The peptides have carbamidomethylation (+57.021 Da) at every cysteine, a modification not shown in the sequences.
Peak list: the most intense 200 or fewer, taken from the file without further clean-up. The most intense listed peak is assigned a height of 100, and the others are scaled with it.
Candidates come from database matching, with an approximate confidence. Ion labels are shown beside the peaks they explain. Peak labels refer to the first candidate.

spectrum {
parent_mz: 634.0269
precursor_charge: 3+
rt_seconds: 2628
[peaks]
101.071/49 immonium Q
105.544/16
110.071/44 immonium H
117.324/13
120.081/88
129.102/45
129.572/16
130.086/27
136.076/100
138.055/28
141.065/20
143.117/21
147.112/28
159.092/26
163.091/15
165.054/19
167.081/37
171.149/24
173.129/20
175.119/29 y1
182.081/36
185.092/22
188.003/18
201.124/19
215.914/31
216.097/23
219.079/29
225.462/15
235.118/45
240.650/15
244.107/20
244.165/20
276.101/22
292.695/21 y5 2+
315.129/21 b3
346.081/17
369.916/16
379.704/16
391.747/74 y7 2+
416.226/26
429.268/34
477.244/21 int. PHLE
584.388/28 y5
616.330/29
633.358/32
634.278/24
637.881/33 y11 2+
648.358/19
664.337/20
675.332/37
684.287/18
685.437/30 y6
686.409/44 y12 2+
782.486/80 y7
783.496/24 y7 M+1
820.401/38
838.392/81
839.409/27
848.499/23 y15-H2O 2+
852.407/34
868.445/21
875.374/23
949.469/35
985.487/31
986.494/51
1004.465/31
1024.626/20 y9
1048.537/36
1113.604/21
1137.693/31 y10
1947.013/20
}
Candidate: ADQLTPHLEIPTAIKPR - 99%
Intensity explained: 26%
Bonds covered: 9 of 16

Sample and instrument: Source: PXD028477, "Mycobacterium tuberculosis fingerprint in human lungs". The study's record names Homo sapiens and Mycobacterium tuberculosis H37Rv. EBC lyophilised; 35 µg protein in 5% SDS, TCEP/chloroacetamide, S-Trap trypsin digestion; nanoLC C18 50 cm, 60 min gradient, Q Exactive HF-X DDA top12 HCD; Mascot search against human and M. tuberculosis H37Rv. The sample was digested using trypsin. The instrument in this experiment was Q Exactive HF-X.